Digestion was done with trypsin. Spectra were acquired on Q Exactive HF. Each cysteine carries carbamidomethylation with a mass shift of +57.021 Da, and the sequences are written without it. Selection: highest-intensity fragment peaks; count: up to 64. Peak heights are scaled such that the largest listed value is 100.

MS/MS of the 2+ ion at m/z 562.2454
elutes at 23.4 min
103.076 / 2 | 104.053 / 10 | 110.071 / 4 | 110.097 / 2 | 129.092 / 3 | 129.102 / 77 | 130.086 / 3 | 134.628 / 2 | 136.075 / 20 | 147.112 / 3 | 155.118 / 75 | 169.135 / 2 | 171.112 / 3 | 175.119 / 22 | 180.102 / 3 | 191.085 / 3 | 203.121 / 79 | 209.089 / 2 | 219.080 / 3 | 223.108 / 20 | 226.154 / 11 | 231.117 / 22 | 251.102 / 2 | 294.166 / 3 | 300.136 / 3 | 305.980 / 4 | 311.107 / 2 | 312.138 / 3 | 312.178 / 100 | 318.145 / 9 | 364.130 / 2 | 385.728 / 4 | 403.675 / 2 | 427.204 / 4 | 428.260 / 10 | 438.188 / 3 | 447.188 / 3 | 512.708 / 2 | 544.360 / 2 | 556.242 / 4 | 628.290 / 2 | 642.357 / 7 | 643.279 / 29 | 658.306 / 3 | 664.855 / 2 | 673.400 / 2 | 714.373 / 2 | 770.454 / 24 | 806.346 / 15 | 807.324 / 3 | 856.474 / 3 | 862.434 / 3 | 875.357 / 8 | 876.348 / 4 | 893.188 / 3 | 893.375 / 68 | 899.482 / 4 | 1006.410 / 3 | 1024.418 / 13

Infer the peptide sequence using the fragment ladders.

The precursor's neutral mass is 1122.476 Da, given m/z 562.2454 and charge 2+.

Starting from water plus a proton (19.018), the y series reads from the C-terminus:
y1 175.119: +156.101 = R
y2 312.178: +137.059 = H
y3 427.204: +115.026 = D
y4 556.242: +129.038 = E
y5 643.279: +87.037 = S
y6 806.346: +163.067 = Y
y7 893.375: +87.029 = S
y8 1024.418: +131.043 = M
Remainder from the last y ion to MH+: 99.07 = V

b series, N-terminal end first, starting from the mass of a proton (1.007):
b2 231.117: +230.110 = maybe E + T, or M + V; order not shown
b3 318.145: +87.028 = S

The sequence assigned to this spectrum is VMSYSEDHR, and its computed mass is 1122.476 Da.

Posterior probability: 0.99
Fragment annotation: 104.05 immonium M | 110.07 immonium H | 136.08 immonium Y | 175.12 y(1) | 191.09 int. MS-CO | 203.12 a(2) | 219.08 int. MS | 223.11 int. SY-CO | 231.12 b(2) | 251.10 int. SY | 294.17 y(2)-H2O | 300.14 b(3)-H2O | 312.18 y(2) | 318.15 b(3) | 403.68 y(6)(2+) | 427.20 y(3) | 438.19 y(7)-H2O(2+) | 447.19 y(7)(2+) | 512.71 y(8)(2+) | 556.24 y(4) | 643.28 y(5) | 806.35 y(6) | 875.36 y(7)-H2O | 876.35 y(7)-NH3 | 893.38 y(7) | 1006.41 y(8)-H2O | 1024.42 y(8)